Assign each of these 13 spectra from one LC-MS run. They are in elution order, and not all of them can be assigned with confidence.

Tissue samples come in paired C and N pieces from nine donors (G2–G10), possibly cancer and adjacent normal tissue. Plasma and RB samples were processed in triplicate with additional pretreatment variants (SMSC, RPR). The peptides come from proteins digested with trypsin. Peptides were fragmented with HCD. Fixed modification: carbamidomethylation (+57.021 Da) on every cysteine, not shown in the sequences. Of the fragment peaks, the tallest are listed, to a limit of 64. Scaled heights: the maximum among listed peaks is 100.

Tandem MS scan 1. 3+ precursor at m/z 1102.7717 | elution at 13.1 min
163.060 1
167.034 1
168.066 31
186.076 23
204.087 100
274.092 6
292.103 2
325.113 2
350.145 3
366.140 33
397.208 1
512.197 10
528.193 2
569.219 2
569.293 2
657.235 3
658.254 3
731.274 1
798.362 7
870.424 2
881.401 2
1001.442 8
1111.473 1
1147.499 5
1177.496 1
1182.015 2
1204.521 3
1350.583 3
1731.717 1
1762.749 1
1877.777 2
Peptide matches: {"N[Glycan:HexNAc7Hex4Fuc1NeuAc1]DTASYK as its M+1 isotope": 0.90}
Intensity explained: 91%; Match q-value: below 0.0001
Assignments: 397.208 is y3 +SYK; 569.293 is y5 +TA; 168.066 is HexNAc-2H2O oxonium; 186.076 is HexNAc-H2O oxonium; 204.087 is HexNAc oxonium; 274.092 is NeuAc-H2O oxonium; 292.103 is NeuAc oxonium; 366.140 is HexHexNAc oxonium; 512.197 is HexHexNAcFuc oxonium; 528.193 is Hex2HexNAc oxonium; 657.235 is HexHexNAcNeuAc oxonium; 798.362 is Y0; 1001.442 is Y1; 1147.499 is Y1+Fuc; 1204.521 is Y2; 1350.583 is Y2+Fuc

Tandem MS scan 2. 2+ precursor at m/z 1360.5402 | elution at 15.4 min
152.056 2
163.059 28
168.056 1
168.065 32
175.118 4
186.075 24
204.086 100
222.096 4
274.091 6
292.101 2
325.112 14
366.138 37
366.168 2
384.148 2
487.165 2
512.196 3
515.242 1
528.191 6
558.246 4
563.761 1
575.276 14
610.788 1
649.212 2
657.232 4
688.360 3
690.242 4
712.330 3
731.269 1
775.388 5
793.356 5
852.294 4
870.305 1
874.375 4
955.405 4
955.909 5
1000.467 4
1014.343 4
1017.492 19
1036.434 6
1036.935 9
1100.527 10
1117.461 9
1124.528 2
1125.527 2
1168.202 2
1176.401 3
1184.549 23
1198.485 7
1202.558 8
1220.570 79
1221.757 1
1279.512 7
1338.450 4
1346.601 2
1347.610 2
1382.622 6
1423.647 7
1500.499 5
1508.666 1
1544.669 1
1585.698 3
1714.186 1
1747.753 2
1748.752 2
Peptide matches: {"NQSLPSSER plus an N-glycan near 1703 Da; its composition is open": 0.90}
Assignments: 175.118 is y1 +R; 575.276 is y5; 688.360 is y6 +L; 775.388 is y7 +S; 558.246 is y5-NH3; 168.065 is HexNAc-2H2O oxonium; 186.075 is HexNAc-H2O oxonium; 204.086 is HexNAc oxonium; 366.138 is HexHexNAc oxonium; 528.191 is Hex2HexNAc oxonium; 610.788 is Y1^2; 712.330 is Y2^2; 793.356 is Y3^2; 874.375 is Y4^2; 955.405 is Y5^2; 1017.492 is Y0; 1220.570 is Y1; 1423.647 is Y2; 1585.698 is Y3; 1747.753 is Y4; 955.909 is Y5^2 iso1; 1748.752 is Y4 iso1

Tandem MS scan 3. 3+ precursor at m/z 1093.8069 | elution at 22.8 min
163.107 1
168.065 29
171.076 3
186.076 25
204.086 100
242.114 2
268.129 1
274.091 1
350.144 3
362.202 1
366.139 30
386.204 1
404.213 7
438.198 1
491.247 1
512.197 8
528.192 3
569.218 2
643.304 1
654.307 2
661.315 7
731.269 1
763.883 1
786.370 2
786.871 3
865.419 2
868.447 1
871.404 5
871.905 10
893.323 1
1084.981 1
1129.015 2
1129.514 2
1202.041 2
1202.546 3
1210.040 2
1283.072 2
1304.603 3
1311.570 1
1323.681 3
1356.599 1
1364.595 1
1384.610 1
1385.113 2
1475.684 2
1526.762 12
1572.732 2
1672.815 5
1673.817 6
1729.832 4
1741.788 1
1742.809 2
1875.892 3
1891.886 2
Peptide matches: {"IVNETLYENTK plus an N-glycan near 1956 Da; its composition is open": 0.90}
Assignments: 362.202 is y3 +NTK; 491.247 is y4 +E; 654.307 is y5 +Y; 868.447 is y7 +TL; 168.065 is HexNAc-2H2O oxonium; 186.076 is HexNAc-H2O oxonium; 204.086 is HexNAc oxonium; 366.139 is HexHexNAc oxonium; 512.197 is HexHexNAcFuc oxonium; 528.192 is Hex2HexNAc oxonium; 763.883 is Y1^2; 865.419 is Y2^2; 1323.681 is Y0; 1526.762 is Y1; 1672.815 is Y1+Fuc; 1729.832 is Y2; 1875.892 is Y2+Fuc; 1891.886 is Y3; 1673.817 is Y1+Fuc iso1

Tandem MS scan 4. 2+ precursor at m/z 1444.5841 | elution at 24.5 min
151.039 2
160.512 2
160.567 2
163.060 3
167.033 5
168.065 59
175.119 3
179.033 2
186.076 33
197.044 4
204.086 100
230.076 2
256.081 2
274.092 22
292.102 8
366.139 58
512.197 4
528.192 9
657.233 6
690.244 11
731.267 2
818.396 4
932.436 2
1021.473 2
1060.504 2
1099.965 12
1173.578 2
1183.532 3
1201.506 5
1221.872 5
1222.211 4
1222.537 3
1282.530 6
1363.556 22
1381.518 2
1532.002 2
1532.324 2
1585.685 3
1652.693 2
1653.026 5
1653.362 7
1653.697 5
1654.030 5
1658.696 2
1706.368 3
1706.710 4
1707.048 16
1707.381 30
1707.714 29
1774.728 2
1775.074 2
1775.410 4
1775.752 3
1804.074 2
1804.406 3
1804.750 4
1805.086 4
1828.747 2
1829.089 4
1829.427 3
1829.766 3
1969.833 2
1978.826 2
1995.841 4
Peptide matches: {"NDAGSYECEIQNPASANR plus an N-glycan near 892 Da; its composition is open": 0.90}
Assignments: 175.119 is y1 +R; 230.076 is b2 +ND; 1381.518 is b12; 1707.714 is b16; 168.065 is HexNAc-2H2O oxonium; 186.076 is HexNAc-H2O oxonium; 204.086 is HexNAc oxonium; 366.139 is HexHexNAc oxonium; 528.192 is Hex2HexNAc oxonium; 1099.965 is Y1^2; 1201.506 is Y2^2; 1282.530 is Y3^2; 1363.556 is Y4^2; 1995.841 is Y0

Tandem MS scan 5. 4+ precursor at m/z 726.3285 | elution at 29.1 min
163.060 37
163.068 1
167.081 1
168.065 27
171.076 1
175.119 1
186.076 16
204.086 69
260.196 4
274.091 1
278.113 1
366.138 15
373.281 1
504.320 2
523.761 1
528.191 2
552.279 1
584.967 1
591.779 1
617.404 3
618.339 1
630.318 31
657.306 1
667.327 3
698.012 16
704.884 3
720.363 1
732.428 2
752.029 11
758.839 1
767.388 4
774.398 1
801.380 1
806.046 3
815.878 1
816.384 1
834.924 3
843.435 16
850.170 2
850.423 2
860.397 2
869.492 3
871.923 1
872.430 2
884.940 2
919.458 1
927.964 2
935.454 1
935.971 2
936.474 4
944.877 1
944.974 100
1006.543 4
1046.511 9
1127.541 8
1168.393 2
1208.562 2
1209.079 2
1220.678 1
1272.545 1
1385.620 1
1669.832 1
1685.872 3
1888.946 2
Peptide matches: {"YN[Glycan:HexNAc2Hex5]TSTLHHDIMLLK": 0.90}
Precursor mass error: +0.5 ppm; Intensity explained: 79%; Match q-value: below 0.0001
Assignments: 260.196 is y2 +LK; 373.281 is y3 +L; 504.320 is y4 +M; 617.404 is y5 +I; 732.428 is y6 +D; 869.492 is y7 +H; 1006.543 is y8 +H; 1220.678 is y10 +TL; 704.884 is y12^2 +TS; 278.113 is b2 +YN; 591.779 is b10^2; 657.306 is b11^2 +M; 168.065 is HexNAc-2H2O oxonium; 186.076 is HexNAc-H2O oxonium; 204.086 is HexNAc oxonium; 366.138 is HexHexNAc oxonium; 523.761 is Y2^4; 528.191 is Hex2HexNAc oxonium; 630.318 is Y1^3; 698.012 is Y2^3; 752.029 is Y3^3; 806.046 is Y4^3; 843.435 is Y0^2; 944.974 is Y1^2; 1046.511 is Y2^2; 1127.541 is Y3^2; 1208.562 is Y4^2; 1685.872 is Y0; 1888.946 is Y1

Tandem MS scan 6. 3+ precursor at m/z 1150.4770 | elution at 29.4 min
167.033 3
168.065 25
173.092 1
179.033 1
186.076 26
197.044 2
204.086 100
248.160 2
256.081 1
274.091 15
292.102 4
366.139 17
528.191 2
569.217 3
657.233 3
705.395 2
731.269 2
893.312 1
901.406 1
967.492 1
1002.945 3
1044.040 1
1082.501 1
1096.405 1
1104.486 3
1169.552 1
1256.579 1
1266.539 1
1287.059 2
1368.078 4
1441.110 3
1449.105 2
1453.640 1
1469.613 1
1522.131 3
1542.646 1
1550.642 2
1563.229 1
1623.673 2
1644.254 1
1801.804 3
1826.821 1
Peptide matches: {"TAVNCSSDFDACLITK with an N-glycan of about 1648 Da, composition not settled": 0.90}
Assignments: 248.160 is y2 +TK; 705.395 is y6; 967.492 is y8 +FD; 1169.552 is y10 +SD; 1256.579 is y11 +S; 173.092 is b2 +TA; 168.065 is HexNAc-2H2O oxonium; 186.076 is HexNAc-H2O oxonium; 204.086 is HexNAc oxonium; 366.139 is HexHexNAc oxonium; 528.191 is Hex2HexNAc oxonium; 901.406 is Y0^2; 1002.945 is Y1^2; 1104.486 is Y2^2; 1266.539 is Y4^2; 1801.804 is Y0

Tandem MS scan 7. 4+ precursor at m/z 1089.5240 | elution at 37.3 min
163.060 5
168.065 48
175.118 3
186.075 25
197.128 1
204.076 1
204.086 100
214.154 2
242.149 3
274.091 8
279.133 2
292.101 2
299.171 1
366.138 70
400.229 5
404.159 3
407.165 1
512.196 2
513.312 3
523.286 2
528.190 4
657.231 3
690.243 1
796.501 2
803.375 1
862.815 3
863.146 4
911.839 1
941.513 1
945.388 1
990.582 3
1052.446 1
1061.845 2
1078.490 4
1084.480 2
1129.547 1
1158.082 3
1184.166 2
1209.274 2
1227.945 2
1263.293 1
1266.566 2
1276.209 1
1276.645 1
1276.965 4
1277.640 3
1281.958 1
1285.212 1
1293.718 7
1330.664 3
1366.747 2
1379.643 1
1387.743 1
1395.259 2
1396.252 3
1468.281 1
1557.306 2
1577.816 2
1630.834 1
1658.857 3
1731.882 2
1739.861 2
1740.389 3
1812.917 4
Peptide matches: {"QLINALQINNTAVGHALVLPAGR, glycosylated (about 1972 Da of glycan, composition uncertain)": 0.90}
Assignments: 175.118 is y1 +R; 400.229 is y4 +PAG; 513.312 is y5 +L; 796.501 is y8 +ALV; 990.582 is y10 +GH; 242.149 is b2 +QL; 523.286 is b5-NH3; 214.154 is a2; 168.065 is HexNAc-2H2O oxonium; 186.075 is HexNAc-H2O oxonium; 204.086 is HexNAc oxonium; 366.138 is HexHexNAc oxonium; 512.196 is HexHexNAcFuc oxonium; 528.190 is Hex2HexNAc oxonium; 862.815 is Y1^3; 1293.718 is Y1^2; 1366.747 is Y1+Fuc^2; 1395.259 is Y2^2; 1468.281 is Y2+Fuc^2; 1557.306 is Y4^2; 299.171 is internal INA; 863.146 is Y1^3 iso1

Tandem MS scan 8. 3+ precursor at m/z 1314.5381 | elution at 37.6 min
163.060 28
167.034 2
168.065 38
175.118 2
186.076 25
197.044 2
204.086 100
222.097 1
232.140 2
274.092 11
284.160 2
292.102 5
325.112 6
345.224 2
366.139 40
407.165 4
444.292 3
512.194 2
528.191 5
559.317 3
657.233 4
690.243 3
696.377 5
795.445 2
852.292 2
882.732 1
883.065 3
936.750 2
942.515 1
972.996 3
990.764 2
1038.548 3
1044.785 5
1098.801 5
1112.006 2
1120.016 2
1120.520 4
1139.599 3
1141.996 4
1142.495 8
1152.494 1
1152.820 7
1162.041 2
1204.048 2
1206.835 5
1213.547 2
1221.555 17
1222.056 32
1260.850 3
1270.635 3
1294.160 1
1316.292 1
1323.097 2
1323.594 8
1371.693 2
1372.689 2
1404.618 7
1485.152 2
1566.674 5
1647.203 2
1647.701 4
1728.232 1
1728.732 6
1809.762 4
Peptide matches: {"VTTYCNETMTGWVHDVLGR with an N-glycan of about 1703 Da, composition not settled": 0.90}
Assignments: 175.118 is y1 +R; 232.140 is y2 +G; 345.224 is y3 +L; 444.292 is y4 +V; 559.317 is y5 +D; 696.377 is y6 +H; 795.445 is y7 +V; 1038.548 is y9 +GW; 1139.599 is y10 +T; 1270.635 is y11 +M; 1371.693 is y12 +T; 284.160 is b3-H2O; 168.065 is HexNAc-2H2O oxonium; 186.076 is HexNAc-H2O oxonium; 204.086 is HexNAc oxonium; 366.139 is HexHexNAc oxonium; 528.191 is Hex2HexNAc oxonium; 1120.016 is Y0^2; 1221.555 is Y1^2; 1323.097 is Y2^2; 1485.152 is Y4^2; 1120.520 is Y0^2 iso1; 1222.056 is Y1^2 iso1; 1372.689 is y12 iso1

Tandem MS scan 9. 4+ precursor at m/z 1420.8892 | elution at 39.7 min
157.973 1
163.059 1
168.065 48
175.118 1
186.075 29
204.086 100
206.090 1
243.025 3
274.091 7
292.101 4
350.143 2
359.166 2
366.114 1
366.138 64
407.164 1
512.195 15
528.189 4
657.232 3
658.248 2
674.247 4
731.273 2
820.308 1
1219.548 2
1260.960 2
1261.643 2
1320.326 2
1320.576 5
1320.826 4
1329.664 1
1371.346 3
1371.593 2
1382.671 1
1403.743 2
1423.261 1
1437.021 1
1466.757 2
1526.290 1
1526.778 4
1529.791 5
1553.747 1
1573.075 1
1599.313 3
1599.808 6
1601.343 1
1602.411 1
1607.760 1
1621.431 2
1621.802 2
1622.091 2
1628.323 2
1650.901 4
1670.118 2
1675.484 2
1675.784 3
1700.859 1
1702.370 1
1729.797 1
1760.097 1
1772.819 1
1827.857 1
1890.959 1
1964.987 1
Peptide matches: unidentified

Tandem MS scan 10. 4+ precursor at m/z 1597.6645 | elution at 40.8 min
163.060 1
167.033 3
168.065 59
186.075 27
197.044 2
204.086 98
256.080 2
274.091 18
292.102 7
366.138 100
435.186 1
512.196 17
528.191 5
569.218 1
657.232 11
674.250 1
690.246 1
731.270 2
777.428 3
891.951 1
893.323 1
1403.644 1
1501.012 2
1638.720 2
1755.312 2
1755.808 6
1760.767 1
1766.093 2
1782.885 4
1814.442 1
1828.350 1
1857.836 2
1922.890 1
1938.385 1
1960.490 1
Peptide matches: not identified

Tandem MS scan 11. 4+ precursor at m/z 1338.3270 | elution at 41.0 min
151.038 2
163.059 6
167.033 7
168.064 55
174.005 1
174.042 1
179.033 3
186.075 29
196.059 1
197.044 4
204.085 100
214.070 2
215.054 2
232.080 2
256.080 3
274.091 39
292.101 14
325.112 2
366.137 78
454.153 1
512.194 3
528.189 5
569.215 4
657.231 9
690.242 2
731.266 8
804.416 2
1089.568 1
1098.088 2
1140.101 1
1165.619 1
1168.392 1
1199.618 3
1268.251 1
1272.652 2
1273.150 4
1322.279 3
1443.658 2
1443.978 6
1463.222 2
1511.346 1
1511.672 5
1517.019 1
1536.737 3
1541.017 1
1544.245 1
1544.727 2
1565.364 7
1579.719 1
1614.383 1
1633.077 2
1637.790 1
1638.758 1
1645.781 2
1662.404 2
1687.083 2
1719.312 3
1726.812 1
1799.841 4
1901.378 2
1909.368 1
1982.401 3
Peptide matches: no peptide assigned

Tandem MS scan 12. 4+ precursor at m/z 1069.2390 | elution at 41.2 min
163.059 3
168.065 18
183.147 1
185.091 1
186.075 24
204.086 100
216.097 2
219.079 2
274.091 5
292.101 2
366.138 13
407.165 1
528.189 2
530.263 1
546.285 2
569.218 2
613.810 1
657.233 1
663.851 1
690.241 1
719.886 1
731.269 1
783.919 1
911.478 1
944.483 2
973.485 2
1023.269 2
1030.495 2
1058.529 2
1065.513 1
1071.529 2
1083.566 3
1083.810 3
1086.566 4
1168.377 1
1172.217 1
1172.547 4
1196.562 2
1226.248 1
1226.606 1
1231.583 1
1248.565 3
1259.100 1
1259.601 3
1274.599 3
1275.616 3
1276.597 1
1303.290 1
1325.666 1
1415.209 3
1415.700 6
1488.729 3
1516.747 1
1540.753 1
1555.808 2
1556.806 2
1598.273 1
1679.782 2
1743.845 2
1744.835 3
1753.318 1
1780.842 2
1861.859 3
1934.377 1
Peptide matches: {"M[Oxidation]ATPLLMQALPMGALPQGPMQNATK plus an N-glycan near 1648 Da; its composition is open": 0.90}
Assignments: 1071.529 is y10; 1540.753 is y15; 219.079 is b2 +M[Oxidation]A; 530.263 is b5 +TPL; 973.485 is b9; 1086.566 is b10 +L; 1555.808 is b15; 168.065 is HexNAc-2H2O oxonium; 186.075 is HexNAc-H2O oxonium; 204.086 is HexNAc oxonium; 366.138 is HexHexNAc oxonium; 528.189 is Hex2HexNAc oxonium; 1065.513 is Y3^3; 1415.209 is Y1^2; 1516.747 is Y2^2; 1415.700 is Y1^2 iso1; 1556.806 is b15 iso1

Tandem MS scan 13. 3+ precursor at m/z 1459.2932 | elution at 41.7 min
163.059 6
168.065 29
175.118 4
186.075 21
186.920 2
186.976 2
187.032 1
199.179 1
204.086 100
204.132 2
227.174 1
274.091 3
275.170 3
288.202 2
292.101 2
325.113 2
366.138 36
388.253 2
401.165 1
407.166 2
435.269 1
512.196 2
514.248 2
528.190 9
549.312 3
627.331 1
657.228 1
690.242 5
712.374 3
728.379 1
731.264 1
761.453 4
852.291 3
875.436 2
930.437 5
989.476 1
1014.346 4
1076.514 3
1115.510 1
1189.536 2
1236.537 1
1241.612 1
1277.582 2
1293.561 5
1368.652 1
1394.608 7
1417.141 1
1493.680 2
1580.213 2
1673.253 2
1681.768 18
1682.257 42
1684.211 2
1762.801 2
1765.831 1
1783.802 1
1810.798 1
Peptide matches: {"LLDGDLTSDPSYFQNVTGCSNYYNFLR plus an N-glycan near 1216 Da; its composition is open": 0.90}
Assignments: 175.118 is y1 +R; 288.202 is y2 +L; 435.269 is y3 +F; 549.312 is y4 +N; 712.374 is y5 +Y; 875.436 is y6 +Y; 989.476 is y7 +N; 1076.514 is y8 +S; 1236.537 is y9 +C; 1293.561 is y10 +G; 1394.608 is y11 +T; 1493.680 is y12 +V; 227.174 is b2 +LL; 514.248 is b5 +DGD; 627.331 is b6 +L; 728.379 is b7 +T; 930.437 is b9 +SD; 1277.582 is b12 +PSY; 1765.831 is b16; 199.179 is a2; 168.065 is HexNAc-2H2O oxonium; 186.075 is HexNAc-H2O oxonium; 204.086 is HexNAc oxonium; 366.138 is HexHexNAc oxonium; 528.190 is Hex2HexNAc oxonium; 1580.213 is Y0^2; 1681.768 is Y1^2; 401.165 is internal LDGD; 1682.257 is Y1^2 iso1